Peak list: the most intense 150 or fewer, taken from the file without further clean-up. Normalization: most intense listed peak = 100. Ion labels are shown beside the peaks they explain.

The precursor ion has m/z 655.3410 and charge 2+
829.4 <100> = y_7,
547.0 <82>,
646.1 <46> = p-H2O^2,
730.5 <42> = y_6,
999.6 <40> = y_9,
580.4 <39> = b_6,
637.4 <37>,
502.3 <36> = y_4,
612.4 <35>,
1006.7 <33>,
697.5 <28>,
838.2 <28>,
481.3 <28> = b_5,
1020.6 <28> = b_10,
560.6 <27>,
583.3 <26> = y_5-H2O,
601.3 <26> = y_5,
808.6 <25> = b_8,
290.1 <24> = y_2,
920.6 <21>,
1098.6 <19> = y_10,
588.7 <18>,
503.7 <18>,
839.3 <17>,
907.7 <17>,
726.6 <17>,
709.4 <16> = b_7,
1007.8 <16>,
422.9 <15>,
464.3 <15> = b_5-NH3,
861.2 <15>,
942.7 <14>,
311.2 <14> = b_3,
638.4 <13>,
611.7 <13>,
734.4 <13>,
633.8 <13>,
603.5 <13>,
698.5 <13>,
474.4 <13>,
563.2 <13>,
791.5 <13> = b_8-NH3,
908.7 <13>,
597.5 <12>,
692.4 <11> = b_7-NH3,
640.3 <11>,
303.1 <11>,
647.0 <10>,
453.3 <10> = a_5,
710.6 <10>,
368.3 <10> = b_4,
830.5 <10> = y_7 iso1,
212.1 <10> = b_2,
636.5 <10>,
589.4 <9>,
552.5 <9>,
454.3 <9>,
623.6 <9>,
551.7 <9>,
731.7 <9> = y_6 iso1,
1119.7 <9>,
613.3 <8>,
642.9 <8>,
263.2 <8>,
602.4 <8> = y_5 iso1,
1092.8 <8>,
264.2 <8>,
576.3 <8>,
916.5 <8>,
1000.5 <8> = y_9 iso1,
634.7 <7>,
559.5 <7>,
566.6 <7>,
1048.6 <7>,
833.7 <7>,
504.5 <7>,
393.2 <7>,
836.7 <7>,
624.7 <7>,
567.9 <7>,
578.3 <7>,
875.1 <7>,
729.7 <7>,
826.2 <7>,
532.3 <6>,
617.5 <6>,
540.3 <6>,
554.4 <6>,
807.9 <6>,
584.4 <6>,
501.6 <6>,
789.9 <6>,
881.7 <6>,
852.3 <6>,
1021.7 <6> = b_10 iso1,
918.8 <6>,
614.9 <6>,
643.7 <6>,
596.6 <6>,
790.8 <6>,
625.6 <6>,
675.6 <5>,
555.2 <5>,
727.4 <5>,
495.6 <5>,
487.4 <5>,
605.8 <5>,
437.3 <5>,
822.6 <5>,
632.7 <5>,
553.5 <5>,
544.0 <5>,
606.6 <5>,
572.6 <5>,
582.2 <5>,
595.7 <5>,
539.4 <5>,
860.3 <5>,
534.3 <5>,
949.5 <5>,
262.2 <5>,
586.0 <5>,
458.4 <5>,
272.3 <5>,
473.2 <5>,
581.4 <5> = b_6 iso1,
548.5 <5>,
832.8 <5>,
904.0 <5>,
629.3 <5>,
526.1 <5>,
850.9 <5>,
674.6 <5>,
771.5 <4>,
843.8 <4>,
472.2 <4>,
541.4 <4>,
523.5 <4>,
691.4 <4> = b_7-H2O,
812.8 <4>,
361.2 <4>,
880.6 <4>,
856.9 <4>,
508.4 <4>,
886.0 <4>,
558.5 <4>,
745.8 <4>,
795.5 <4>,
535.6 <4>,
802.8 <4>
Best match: PNVGIVEVPDDR
Assignment confidence: almost certain
Close rivals: none close
Modified residues: none; Elemental formula: C56H92N16O20; Bonds covered: 8 of 11; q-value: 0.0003; Source protein: Ribosome-binding ATPase YchF (ychF, P37518); Specificity: one end was not made by the enzyme

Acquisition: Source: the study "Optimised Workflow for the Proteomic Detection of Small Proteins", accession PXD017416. Origin (species): Bacillus subtilis subsp. subtilis str. 168. Sample details: strain: 168 trp+; material: cells (intracellular proteins); extract: Arg-C digest; method: LTQ Orbitrap Elite, CID. Method used for fragmentation: CID. Fragment tolerance: 0.5 m/z.